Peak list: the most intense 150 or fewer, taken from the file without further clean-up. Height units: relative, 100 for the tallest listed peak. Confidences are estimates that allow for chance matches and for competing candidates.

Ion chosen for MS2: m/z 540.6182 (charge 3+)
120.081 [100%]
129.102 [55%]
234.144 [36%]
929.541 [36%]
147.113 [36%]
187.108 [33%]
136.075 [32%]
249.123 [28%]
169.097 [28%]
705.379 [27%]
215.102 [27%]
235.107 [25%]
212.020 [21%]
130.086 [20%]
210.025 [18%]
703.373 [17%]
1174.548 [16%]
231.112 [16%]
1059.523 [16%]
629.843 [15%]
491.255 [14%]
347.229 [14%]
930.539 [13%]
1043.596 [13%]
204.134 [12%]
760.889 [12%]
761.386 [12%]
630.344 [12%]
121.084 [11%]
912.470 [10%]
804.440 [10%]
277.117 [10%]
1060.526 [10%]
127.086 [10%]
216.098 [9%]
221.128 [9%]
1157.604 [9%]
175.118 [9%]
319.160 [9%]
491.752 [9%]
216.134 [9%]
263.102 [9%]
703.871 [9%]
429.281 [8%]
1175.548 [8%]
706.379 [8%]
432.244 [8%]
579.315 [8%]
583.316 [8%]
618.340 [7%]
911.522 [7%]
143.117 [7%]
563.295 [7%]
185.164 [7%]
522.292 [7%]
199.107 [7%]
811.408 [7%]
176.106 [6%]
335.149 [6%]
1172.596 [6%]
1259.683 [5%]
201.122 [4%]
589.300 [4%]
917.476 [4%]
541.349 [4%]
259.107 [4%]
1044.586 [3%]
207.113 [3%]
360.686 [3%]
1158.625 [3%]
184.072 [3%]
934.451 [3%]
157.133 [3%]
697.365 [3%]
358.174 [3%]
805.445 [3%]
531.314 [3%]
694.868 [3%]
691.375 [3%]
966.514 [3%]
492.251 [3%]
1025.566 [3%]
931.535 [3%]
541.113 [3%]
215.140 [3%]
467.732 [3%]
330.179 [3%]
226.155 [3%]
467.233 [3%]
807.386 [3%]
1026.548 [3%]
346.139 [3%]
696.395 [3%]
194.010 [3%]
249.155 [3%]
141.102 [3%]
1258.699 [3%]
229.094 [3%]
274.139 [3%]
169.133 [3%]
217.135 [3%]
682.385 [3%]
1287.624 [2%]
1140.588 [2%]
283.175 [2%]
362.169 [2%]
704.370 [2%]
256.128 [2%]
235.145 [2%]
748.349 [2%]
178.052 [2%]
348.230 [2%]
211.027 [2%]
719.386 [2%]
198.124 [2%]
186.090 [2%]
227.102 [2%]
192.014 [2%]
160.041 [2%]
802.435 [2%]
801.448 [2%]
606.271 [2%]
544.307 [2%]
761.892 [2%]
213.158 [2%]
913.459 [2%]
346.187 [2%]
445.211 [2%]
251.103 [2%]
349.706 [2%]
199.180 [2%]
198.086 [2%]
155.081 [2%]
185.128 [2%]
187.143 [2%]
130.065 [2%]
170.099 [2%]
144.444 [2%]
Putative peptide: VDFTNNPLRTDLSK - almost certain, 99%
Molecular formula: C70H114N20O24; Precursor mass error: +0.8 ppm; Cleavages seen: 10 of 13; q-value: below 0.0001; Protein: Uncharacterized protein (DPMN_001921, A0A9D4RQR9); Taxon: Dreissena polymorpha; Precursor neutral mass: 1618.833 Da; Stretches of unproven order: P7-R9, T10-D11
Explained peaks: F immonium (120.081) | y1-H2O (129.102) | y2 (234.144) | y8 (929.541) | y1 (147.113) | a2 (187.108) | int FT (249.123) | b2 (215.102) | int DF-CO (235.107) | y1-NH3 (130.086) | y12++ (703.373) | int FT-H2O (231.112) | y11++ (629.843) | y3 (347.229) | y8 M+1 (930.539) | y9 (1043.596) | y13++ (760.889) | y13++ M+1 (761.386) | y11++ M+1 (630.344) | F immonium M+1 (121.084) | int TN (216.098) | int FT-CO (221.128) | y2-H2O (216.134) | int DF (263.102) | y12++ M+1 (703.871) | y10++ (579.315) | int PLRTD (583.316) | y8-H2O (911.522) | y5 (563.295) | y9++ (522.292) | int LS (201.122) | y12-NH3++ (694.868) | y9-H2O (1025.566) | y8 M+2 (931.535) | y9-NH3 (1026.548) | int NN (229.094) | y2-H2O M+1 (217.135) | b10-H2O (1140.588) | b3 (362.169) | y12++ M+2 (704.370) | y2 M+1 (235.145) | y3 M+1 (348.230) | y13++ M+2 (761.892) | b4-H2O (445.211) | int TN-H2O (198.086)
Further peaks fit a co-eluting peptide: EFVSSVLDGK/2 at m/z 540.78, with y2 (204.134) | b2 (277.117) | y3 (319.160) | y4 (432.244) | y5 (531.314) | y7 (705.379) | y8 (804.440) | b9 (934.451)

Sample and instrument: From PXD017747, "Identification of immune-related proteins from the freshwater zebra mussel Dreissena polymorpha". The sample derives from Dreissena polymorpha. The protease used was trypsin. Analysis was carried out on Q Exactive HF.